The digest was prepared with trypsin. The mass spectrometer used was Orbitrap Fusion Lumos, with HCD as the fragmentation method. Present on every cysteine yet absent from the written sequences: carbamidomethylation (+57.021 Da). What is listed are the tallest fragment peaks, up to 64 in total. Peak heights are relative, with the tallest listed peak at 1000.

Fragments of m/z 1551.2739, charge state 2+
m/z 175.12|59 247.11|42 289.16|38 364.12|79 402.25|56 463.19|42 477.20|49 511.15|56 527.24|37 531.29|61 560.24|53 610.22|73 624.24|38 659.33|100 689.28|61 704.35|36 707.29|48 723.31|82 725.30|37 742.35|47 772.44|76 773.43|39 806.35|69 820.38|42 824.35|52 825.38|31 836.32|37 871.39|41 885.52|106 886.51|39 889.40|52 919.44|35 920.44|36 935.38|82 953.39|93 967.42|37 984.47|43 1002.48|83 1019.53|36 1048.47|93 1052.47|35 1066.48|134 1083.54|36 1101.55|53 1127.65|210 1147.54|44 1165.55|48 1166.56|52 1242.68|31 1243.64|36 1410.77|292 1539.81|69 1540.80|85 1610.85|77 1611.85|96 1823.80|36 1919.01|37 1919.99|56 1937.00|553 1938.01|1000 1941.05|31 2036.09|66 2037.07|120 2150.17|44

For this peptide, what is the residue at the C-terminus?
R, that is, arginine.

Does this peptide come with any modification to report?
Yes. Modification(s): oxidation on M2 and oxidation on M5.

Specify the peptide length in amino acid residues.
It has 27 residues.

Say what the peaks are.
175.12  y1
247.11  b2
289.16  y2
364.12  internal M[Oxidation]SE
402.25  y3
463.19  b4
477.20  internal SEM[Oxidation]L
511.15  internal M[Oxidation]SEM[Oxidation]
527.24  internal PTQAE
531.29  y4
610.22  b5
723.31  b6
772.44  y6
806.35  b7-H2O
824.35  b7
885.52  y7
889.40  b8-CH4SO
935.38  b8-H2O
953.39  b8
1048.47  b9-H2O
1066.48  b9
1101.55  b10-CH4SO
1127.65  y9
1147.54  b10-H2O
1165.55  b10
1166.56  b10 isotope
1242.68  y10
1410.77  y12
1539.81  y13
1610.85  y14
1611.85  y14 isotope
1919.01  y17-H2O
1919.99  y17-NH3
1937.00  y17
1938.01  y17 isotope
2036.09  y18

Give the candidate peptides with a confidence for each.
VM[Oxidation]SEM[Oxidation]LTELVPTQAEPADLELLQELNR, very high

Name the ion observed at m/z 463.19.
The ion observed at m/z 463.19 is b4. It represents the first 4 residues (VMSE), charge 1+.